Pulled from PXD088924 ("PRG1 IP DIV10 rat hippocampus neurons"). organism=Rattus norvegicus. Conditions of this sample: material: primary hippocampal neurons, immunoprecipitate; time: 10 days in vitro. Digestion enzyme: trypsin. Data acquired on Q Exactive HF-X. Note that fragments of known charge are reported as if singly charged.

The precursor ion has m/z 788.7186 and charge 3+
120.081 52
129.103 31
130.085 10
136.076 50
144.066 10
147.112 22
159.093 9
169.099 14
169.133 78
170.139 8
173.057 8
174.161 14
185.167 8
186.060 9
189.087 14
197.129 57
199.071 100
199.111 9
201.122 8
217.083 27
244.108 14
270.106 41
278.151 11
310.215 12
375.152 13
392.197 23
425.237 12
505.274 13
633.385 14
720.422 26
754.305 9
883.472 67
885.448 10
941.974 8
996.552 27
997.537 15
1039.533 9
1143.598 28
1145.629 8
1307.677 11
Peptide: DTAPVLDSDGSYFIYSKLNMK (high, 90%)
Explained intensity: 74%; Residues the ladder does not order: D1-T2, A3-F13, Y15-S16
Annotation:
147.112,y1
278.151,y2
392.197,y3
505.274,y4
633.385,y5
883.472,y7
996.552,y8
217.083,b2
129.103,y1-H2O
130.085,y1-NH3
199.071,b2-H2O
270.106,b3-H2O
189.087,a2
169.099,int. AP
169.133,int. PV-CO
173.057,int. DG
197.129,int. PV
425.237,int. PVLD
120.081,imm. F
136.076,imm. Y